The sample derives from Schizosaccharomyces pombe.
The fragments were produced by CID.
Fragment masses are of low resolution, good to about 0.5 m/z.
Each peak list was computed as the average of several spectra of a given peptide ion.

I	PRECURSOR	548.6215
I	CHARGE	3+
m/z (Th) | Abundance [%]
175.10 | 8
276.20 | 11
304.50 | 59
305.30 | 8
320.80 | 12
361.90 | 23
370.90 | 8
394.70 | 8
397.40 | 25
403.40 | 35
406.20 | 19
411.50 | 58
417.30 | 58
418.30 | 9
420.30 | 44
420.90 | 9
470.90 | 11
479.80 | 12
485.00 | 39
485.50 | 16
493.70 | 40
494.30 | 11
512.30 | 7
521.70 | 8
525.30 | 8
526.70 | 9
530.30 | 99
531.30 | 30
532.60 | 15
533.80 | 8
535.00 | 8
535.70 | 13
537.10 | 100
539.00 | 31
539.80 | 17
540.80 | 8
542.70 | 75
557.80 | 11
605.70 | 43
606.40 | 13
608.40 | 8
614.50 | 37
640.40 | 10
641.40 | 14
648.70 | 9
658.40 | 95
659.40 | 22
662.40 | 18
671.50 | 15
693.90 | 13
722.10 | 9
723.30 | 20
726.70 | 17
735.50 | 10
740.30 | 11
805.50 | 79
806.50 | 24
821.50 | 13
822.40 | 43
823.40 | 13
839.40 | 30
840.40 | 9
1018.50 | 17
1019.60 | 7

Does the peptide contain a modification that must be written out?
No.

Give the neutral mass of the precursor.
1642.843 Da = 3 × (m/z − 1.00728).

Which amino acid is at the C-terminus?
Residue: arginine (R).

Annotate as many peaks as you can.
- 175.10: y1
- 417.30: y3
- 530.30: y4
- 658.40: y5
- 805.50: y6
- 403.40: y6^2
- 1018.50: y8
- 693.90: y11^2
- 740.30: b6
- 370.90: b6^2
- 839.40: b7
- 420.30: b7^2
- 493.70: b8^2
- 557.80: b9^2
- 614.50: b10^2
- 735.50: b12^2
- 512.30: y4-H2O
- 640.40: y5-H2O
- 641.40: y5-NH3
- 608.40: b5-H2O
- 361.90: b6-H2O^2
- 485.00: b8-H2O^2
- 542.70: prec-H2O^3
- 418.30: y3 isotope
- 531.30: y4 isotope
- 659.40: y5 isotope
- 806.50: y6 isotope
- 840.40: b7 isotope
- 1019.60: y8 isotope

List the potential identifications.
QERPDNVFQLLER 99%

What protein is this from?
Pre-mRNA-processing factor 39 (prp39, O74970), residues 157 to 169.

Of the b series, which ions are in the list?
b6, b7, b8, b9, b10 and b12.